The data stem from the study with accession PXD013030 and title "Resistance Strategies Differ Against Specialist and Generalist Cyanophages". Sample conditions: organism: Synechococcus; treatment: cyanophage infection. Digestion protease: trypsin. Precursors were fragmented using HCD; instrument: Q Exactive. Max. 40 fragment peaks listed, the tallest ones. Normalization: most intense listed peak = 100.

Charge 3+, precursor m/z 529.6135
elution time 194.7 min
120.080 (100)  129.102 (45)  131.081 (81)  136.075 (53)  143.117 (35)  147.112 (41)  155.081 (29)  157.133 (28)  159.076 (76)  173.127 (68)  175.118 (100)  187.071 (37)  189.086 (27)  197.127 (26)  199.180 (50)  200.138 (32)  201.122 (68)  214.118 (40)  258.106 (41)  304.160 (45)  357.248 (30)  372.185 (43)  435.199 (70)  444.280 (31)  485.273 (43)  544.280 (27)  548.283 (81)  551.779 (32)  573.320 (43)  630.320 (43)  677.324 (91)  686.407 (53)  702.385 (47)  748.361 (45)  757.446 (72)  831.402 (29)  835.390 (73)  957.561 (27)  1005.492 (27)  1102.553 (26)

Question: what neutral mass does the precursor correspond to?
It is 1585.819 Da, since (m/z − 1.00728) × 3 gives that value.

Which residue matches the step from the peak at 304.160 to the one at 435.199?
Spacing 131.039 -> methionine (M), residue mass 131.040.

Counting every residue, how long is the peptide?
Number of residues: 15.

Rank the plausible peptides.
#1 SAVNIPGLSAEIMER, 0.99

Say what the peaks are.
y(1) = 175.118, y(2) = 304.160, y(3) = 435.199, y(4) = 548.283, y(5) = 677.324, y(6) = 748.361, y(7) = 835.390, y(9) = 1005.492, y(10) = 1102.553, y(10) 2+ = 551.779, b(2) = 159.076, b(4) = 372.185, b(5) = 485.273, a(2) = 131.081, internal PG = 155.081, internal LS-CO = 173.127, internal LS = 201.122, internal VN = 214.118

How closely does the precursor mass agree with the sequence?
The error is +3.3 ppm relative to the theoretical m/z of 529.6117.

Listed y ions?
y1, y2, y3, y4, y5, y6, y7, y9 and y10.

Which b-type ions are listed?
b2, b4 and b5.